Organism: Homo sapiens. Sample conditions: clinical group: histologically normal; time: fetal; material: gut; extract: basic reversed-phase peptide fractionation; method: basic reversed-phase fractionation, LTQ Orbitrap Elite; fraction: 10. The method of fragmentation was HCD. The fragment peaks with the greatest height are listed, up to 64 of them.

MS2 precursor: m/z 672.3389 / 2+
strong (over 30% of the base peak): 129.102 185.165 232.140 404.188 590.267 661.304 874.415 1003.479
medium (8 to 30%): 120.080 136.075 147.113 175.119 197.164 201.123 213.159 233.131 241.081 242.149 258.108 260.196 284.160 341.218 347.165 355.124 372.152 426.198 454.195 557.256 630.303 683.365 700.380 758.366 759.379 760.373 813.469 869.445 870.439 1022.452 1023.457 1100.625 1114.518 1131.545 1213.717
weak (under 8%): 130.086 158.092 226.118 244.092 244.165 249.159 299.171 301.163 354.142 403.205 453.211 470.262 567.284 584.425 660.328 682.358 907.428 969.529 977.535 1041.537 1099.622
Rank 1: VLQENVAWGN[+0.9840]GR [secure]
Precursor mass error: +0.2 ppm | Explained intensity: 51% | Cleavages seen: 10 of 11 | Source protein: IgGFc-binding protein (FCGBP, Q9Y6R7) | Species: Homo sapiens
Labelled peaks:
  232.140 y2
  661.304 y6
  185.165 a2
  590.267 y5
  404.188 y4
  874.415 y8
  175.119 y1
  213.159 b2
  760.373 y7
  347.165 y3
  258.108 internal-QE
  242.149 internal-LQ
  341.218 b3
  557.256 y10-H2O²⁺
  372.152 internal-QEN
  683.365 b6
  354.142 internal-QEN-H2O
  158.092 y1-NH3
  470.262 b4
  244.092 internal-EN